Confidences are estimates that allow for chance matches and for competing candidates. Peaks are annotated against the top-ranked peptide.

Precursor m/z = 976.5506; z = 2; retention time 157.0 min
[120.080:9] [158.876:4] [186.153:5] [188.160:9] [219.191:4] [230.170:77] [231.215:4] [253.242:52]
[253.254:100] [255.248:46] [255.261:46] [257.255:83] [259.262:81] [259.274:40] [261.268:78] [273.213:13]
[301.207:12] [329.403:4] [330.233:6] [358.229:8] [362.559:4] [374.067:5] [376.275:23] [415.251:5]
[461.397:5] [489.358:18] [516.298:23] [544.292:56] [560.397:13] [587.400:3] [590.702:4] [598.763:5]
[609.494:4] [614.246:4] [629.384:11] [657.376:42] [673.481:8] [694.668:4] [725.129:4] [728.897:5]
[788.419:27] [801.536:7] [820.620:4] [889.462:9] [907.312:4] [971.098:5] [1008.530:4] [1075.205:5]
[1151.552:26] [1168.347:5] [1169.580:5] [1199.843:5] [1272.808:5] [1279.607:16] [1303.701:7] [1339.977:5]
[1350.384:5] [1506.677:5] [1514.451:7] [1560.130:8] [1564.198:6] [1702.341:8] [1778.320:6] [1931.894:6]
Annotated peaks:
y1 376.28
y2 489.36
y3 560.40
y4 673.48
y5 801.54
b1 301.21
b2 358.23
b3 415.25
b4 544.29
b5 657.38
b6 788.42
b7 889.46
b9 1151.55
b10 1279.61
a1 273.21
a2 330.23
a4 516.30
a5 629.38
immonium F 120.08
intact tag 230.17
Shortlist:
1. (+229.16)-AGGEIMTFDQLALK(+229.16) (99%)
Theoretical neutral mass: 1951.0854 Da
Precursor mass error: +0.6 ppm
Explained intensity: 37%
Order not shown by the fragments: F8-D9

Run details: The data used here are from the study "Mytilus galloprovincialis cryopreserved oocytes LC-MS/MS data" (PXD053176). The sample material stems from Mytilus galloprovincialis. Recorded for this sample: material: oocytes; multiplexed conditions: seawater control, DMSO 1.5 M, ethylene glycol 1.5 M, each cryoprotectant with flash freezing or monitored slow freezing; fraction: 6. The peptides result from digestion with trypsin. Mass spectrometer: LTQ Orbitrap Elite.